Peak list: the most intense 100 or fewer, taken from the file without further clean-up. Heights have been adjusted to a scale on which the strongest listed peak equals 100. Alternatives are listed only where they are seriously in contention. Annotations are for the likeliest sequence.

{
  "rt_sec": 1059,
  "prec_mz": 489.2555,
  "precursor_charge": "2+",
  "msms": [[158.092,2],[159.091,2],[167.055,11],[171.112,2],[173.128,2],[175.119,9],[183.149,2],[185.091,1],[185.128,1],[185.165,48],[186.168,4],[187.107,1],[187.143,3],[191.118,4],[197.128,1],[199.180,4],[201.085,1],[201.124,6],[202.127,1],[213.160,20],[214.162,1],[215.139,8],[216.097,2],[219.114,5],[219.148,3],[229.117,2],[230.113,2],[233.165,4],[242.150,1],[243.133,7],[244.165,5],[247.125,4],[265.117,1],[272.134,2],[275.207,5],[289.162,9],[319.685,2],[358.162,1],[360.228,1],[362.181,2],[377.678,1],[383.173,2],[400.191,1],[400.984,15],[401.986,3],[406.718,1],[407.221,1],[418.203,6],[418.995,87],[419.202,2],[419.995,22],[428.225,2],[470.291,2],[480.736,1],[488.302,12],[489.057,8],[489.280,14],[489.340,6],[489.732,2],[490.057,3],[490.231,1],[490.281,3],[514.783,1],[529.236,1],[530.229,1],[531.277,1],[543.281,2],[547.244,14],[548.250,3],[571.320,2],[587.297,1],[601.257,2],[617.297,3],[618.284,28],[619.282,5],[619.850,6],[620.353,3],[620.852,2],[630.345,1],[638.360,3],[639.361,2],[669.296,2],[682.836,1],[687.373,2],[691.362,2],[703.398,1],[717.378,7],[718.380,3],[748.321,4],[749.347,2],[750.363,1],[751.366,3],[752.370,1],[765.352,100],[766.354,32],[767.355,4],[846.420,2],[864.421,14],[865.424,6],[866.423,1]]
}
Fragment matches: y1 175.119, y2 289.162, y3 418.203, y4 547.244, y5 618.284, y6 765.352, y7 864.421, b2 213.160, b3 360.228, y1-NH3 158.092, y2-NH3 272.134, y3-H2O 400.191, y4-H2O 529.236, y5-NH3 601.257, y6-NH3 748.321, a2 185.165, int FA-CO 191.118, int AE 201.085, int FA 219.114, a2 isotope 186.168, b2 isotope 214.162, y4 isotope 548.250, y5 isotope 619.282, y6 isotope 766.354, y6 2nd isotope 767.355, y7 isotope 865.424, y7 2nd isotope 866.423
Top candidate: IVFAEENR
Probability: 99%
Competing matches: none found
Calculated monoisotopic mass: 976.4978 Da | Bond coverage: 7 of 7 | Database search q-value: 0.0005 | Stretches of unproven order: none

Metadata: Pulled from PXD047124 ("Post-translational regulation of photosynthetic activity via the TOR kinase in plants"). Species sampled: Nicotiana benthamiana. Conditions of this sample: material: leaf. The peptides result from digestion with trypsin. Acquisition details: instrument Q Exactive, fragmentation HCD.